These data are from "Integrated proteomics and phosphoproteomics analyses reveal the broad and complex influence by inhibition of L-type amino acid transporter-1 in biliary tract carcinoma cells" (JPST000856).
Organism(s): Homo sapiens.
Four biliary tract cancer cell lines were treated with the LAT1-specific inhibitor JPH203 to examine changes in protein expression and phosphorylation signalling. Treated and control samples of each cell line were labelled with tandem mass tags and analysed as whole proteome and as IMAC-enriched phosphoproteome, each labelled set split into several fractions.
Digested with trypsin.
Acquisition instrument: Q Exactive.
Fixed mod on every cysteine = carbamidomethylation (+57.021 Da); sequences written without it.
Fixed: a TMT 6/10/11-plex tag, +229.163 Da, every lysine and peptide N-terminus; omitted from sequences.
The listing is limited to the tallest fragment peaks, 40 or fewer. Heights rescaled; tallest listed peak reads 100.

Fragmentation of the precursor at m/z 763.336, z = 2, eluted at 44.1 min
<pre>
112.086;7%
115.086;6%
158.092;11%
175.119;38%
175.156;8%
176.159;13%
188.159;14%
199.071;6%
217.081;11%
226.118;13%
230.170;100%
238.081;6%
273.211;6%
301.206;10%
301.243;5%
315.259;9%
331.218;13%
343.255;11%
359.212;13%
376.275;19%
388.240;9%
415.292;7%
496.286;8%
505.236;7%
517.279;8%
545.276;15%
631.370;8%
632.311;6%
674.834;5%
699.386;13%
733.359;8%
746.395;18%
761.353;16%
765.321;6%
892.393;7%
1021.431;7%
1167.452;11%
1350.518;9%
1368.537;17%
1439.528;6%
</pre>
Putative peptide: EGESEMEGGSER
Chance of being right: 0.99
Modifications: only the fixed ones
Theoretical neutral mass: 1524.6565 Da
Bonds covered: 7 of 11
Protein: Transcription elongation factor A protein-like 4 (TCEAL4, Q96EI5)
Species: Homo sapiens
Neutral mass: 1524.657 Da
Residues whose order the peaks leave open: G2-E3, G8-E11
Identified fragments: 112.086 imm. R-NH3, 158.092 y1-NH3, 175.119 y1, 230.170 intact tag, 331.218 a1, 359.212 b1, 388.240 a2, 505.236 y5, 517.279 a3, 545.276 b3, 632.311 b4, 733.359 a5, 761.353 b5, 765.321 y7, 892.393 b6, 1021.431 b7, 1167.452 y11